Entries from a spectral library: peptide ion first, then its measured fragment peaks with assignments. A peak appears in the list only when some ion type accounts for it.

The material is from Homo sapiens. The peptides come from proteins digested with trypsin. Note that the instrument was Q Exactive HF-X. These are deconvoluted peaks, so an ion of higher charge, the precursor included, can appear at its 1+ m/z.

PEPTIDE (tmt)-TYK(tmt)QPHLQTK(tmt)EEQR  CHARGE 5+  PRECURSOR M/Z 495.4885
101.071/102 <Imm-Q>,
110.072/225 <Imm-H>,
136.076/105 <Imm-Y>,
175.120/196 <y1>,
230.171/506 <cleaved tag>,
303.179/180 <y2>,
823.547/99 <a3>,
851.542/689 <b3>,
951.606/293 <a4>,
979.601/1000 <b4>,
1019.571/170 <y6>,
1130.605/178 <y7-NH3>,
1147.630/339 <y7>,
1185.718/476 <a6>,
1213.714/267 <b6>,
1260.715/415 <y8>,
1397.774/141 <y9>,
1494.828/93 <y10>
Conf.: confident

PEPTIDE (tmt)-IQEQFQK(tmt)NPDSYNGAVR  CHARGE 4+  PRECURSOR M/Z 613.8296
101.071/142 <Imm-Q>,
102.055/84 <Imm-E>,
120.081/489 <Imm-F>,
136.076/182 <Imm-Y>,
175.119/270 <y1>,
213.088/100 <internal-PD>,
230.171/1000 <cleaved tag>,
315.260/106 <a1>,
343.255/335 <b1>,
402.247/146 <y4>,
471.314/410 <b2>,
486.325/55 <internal-QK(tmt)>,
516.291/190 <y5>,
572.362/77 <a3>,
582.348/128 <b3-H2O>,
600.357/372 <b3>,
679.355/79 <y6>,
766.387/302 <y7>,
881.414/85 <y8>,
978.467/154 <y9>,
1332.808/55 <a7>,
1360.804/117 <b7>,
1457.828/148 <b8-NH3>,
1474.845/173 <b8>
Conf.: confident